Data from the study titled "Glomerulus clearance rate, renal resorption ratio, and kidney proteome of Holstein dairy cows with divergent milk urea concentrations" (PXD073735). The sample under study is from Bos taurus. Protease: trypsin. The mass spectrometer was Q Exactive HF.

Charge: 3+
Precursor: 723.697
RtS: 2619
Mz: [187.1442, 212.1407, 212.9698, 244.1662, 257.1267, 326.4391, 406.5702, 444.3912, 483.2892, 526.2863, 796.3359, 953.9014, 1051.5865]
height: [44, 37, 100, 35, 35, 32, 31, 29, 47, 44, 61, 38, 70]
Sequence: AGQEPSPEPPQPGTDVVPAAPK, tentative, 60%
Measured neutral mass: 2168.069 Da
Identified fragments:
- y2, 244.1662
- b3, 257.1267
- y5, 483.2892
- y11++, 526.2863
- b8, 796.3359
- y11, 1051.5865